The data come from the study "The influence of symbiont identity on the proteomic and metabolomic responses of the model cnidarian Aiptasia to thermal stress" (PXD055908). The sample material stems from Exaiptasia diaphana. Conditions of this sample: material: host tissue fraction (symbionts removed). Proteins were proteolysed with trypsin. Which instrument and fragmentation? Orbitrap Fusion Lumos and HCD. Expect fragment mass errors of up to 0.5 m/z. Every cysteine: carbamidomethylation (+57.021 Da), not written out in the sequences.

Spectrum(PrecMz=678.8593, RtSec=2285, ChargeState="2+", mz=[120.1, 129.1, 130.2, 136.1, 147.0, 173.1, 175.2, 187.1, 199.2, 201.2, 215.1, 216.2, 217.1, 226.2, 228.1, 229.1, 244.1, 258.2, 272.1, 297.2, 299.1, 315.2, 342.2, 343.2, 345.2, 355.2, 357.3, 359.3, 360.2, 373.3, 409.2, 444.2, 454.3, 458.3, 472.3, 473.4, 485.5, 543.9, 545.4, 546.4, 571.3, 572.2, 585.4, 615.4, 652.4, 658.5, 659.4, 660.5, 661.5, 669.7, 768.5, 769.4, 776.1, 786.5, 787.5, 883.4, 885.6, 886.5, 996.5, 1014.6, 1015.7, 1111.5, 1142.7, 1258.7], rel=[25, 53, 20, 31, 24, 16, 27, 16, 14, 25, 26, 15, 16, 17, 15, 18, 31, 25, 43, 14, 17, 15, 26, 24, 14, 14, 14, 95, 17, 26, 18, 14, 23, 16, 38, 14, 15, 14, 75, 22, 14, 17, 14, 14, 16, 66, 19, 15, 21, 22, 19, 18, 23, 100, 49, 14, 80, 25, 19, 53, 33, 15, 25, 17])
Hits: {"VDGAEVQISVPSR": "high"}
PTMs: none; Formula: C57H97N17O21; Theoretical neutral mass: 1355.7045 Da; Error: -0.3 ppm; Share of listed intensity explained: 61%; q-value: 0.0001; Precursor neutral mass: 1355.704 Da; Residues whose order the peaks leave open: V1-D2, P11-S12
Matched peaks: 175.2 y1, 187.1 a2, 215.1 b2, 244.1 a3, 272.1 b3, 315.2 a4, 342.2 y3-17, 343.2 b4, 359.3 y3, 360.2 y3 iso1, 444.2 a5, 454.3 b5-18, 458.3 y4, 472.3 b5, 473.4 b5 iso1, 545.4 y5, 546.4 y5 iso1, 571.3 b6, 658.5 y6, 659.4 y6 iso1, 768.5 y7-18, 786.5 y7, 787.5 y7 iso1, 885.6 y8, 886.5 y8 iso1, 996.5 y9-18, 1014.6 y9, 1015.7 y9 iso1, 1142.7 y11